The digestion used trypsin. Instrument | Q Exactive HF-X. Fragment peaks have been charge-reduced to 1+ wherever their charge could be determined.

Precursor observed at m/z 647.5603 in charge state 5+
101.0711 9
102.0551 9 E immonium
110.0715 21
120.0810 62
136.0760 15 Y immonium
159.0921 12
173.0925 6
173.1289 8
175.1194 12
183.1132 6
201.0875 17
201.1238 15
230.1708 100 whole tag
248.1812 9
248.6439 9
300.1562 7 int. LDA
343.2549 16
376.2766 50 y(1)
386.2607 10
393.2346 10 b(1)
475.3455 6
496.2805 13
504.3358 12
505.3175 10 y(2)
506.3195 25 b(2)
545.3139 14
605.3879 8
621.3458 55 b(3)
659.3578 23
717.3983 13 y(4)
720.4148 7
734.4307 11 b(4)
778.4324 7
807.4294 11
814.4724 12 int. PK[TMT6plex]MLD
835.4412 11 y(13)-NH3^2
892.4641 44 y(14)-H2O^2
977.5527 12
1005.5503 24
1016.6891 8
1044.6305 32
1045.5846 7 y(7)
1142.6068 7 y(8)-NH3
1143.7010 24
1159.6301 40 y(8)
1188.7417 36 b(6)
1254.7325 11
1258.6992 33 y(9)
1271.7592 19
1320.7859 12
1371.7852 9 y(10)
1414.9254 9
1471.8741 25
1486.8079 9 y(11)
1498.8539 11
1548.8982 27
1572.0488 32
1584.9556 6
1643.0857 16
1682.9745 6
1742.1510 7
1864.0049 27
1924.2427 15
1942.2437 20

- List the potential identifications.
  [TMT6plex]-YLDIPK[TMT6plex]MLDAEDIVNTARPDEK[TMT6plex]
Posterior probability: 0.99